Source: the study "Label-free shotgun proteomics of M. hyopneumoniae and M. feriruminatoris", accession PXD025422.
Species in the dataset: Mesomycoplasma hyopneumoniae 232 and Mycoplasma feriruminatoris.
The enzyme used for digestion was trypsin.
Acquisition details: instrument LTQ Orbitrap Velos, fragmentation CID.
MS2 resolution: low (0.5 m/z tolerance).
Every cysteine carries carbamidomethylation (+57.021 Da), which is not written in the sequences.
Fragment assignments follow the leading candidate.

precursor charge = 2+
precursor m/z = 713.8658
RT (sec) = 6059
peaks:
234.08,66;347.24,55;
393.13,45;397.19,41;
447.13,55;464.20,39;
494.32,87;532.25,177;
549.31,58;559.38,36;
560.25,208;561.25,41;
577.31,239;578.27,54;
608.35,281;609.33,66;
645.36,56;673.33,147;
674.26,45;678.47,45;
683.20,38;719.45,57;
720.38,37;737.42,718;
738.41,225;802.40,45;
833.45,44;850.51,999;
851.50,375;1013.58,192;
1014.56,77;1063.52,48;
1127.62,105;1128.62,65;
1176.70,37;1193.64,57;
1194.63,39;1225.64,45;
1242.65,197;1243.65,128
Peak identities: 234.08 -> y2; 347.24 -> y3; 494.32 -> y4; 608.35 -> y5; 737.42 -> y6; 850.51 -> y7; 1013.58 -> y8; 1127.62 -> y9; 1242.65 -> y10; 678.47 -> y11(2+); 577.31 -> b5; 1193.64 -> b10; 719.45 -> y6-H2O; 833.45 -> y7-NH3; 1225.64 -> y10-NH3; 397.19 -> b4-NH3; 559.38 -> b5-H2O; 560.25 -> b5-NH3; 673.33 -> b6-NH3; 802.40 -> b7-NH3; 1063.52 -> b9-NH3; 1176.70 -> b10-NH3; 549.31 -> a5; 561.25 -> b5-NH3 iso1; 578.27 -> b5 iso1; 609.33 -> y5 iso1; 674.26 -> b6-NH3 iso1; 738.41 -> y6 iso1; 851.50 -> y7 iso1; 1014.56 -> y8 iso1; 1128.62 -> y9 iso1; 1194.63 -> b10 iso1; 1243.65 -> y10 iso1
Best match: ALDNYIENFLSK [0.99]
Mods: none; Calculated monoisotopic mass: 1425.7140 Da; Precursor mass error: +2.1 ppm; Matched intensity: 92%; Backbone bonds with an ion: 10 of 11; Source protein: Oligopeptidase F (pepF, Q600D5); Protein's organism: Mesomycoplasma hyopneumoniae; Neutral mass: 1425.717 Da